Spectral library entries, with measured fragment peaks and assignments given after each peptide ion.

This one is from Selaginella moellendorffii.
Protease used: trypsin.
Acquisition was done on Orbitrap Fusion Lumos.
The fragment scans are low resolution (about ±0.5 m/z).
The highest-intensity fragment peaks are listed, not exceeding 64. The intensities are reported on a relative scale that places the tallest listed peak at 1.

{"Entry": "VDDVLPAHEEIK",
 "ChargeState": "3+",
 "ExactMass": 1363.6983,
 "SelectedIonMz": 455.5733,
 "MZ": [187.21,215.10,260.27,277.30,322.03,323.20,330.23,350.20,351.25,355.36,369.34,370.42,383.23,401.47,411.28,412.41,414.84,420.55,421.73,425.20,426.51,432.67,433.64,434.53,435.56,436.38,437.45,438.38,439.56,440.66,442.01,443.40,444.18,446.10,446.92,448.49,449.40,469.04,517.62,518.62,541.49,542.43,553.51,555.49,558.39,559.40,560.41,564.42,576.16,576.96,580.11,582.12,598.21,624.79,626.31,632.51,633.64,634.43,639.22,739.62,740.60,745.46,823.66,824.57],
 "intensity": [0.04,0.06,0.03,0.03,0.04,0.03,0.04,0.05,0.03,0.02,0.03,0.05,0.03,0.02,0.03,0.16,0.04,0.09,0.03,0.05,0.04,0.03,0.03,0.03,0.03,0.03,0.05,0.05,0.02,0.03,0.04,0.11,0.12,0.33,0.16,0.03,0.05,0.28,0.07,0.15,0.04,0.04,0.05,0.04,0.08,0.12,0.07,0.03,1.00,0.12,0.03,0.09,0.26,0.05,0.03,0.05,0.55,0.11,0.02,0.04,0.02,0.03,0.03,0.04],
 "assignment": ["","b2","y2","","","","b3","","","","","","","","","y7(2+)","","","","","","","","","","","","","","","","","","","","","","y8(2+)","","y9(2+)","","","","","","","","","y10(2+)","","","","","","","","y11(2+)","","b6","","","","",""]}
Estimated confidence: 98%

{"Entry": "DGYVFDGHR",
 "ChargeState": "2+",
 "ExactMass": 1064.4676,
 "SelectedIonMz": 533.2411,
 "MZ": [336.12,337.19,365.90,369.19,371.37,433.07,435.29,438.42,443.57,447.46,452.12,455.14,466.45,475.76,476.36,477.43,484.38,485.37,502.61,503.61,505.99,506.90,508.76,511.97,514.11,515.18,515.91,517.28,518.18,519.44,520.62,521.41,522.12,522.81,523.58,524.57,525.43,526.39,527.33,582.05,596.59,598.48,609.59,613.42,631.42,632.37,650.52,651.54,655.10,677.70,684.51,691.28,697.49,704.63,712.67,713.57,714.58,730.52,731.55,749.58,803.67,832.49,833.50,931.61],
 "intensity": [0.39,0.05,0.12,0.16,0.17,0.05,0.16,0.04,0.06,0.15,0.12,0.04,0.15,0.38,0.20,0.04,0.33,0.06,0.05,0.04,0.05,0.11,0.04,0.09,0.06,0.18,0.09,0.10,0.05,0.10,0.08,0.11,0.05,0.05,0.22,0.78,0.10,0.06,0.06,0.05,0.04,0.08,0.04,0.05,1.00,0.28,0.29,0.06,0.04,0.06,0.05,0.05,0.04,0.04,0.27,0.05,0.04,0.67,0.23,0.06,0.04,0.15,0.04,0.05],
 "assignment": ["b3","","y6(2+)","y3","","","b4","","","y7(2+)","","","","y8(2+)","","","y4","y4 isotope","","","","","","","","","","","","","","","","","","precursor-H2O(2+)","","","","","","","","y5-H2O","y5","y5 isotope","","","","","","","b6","","","","","y6","y6 isotope","","","","",""]}
Estimated confidence: 99%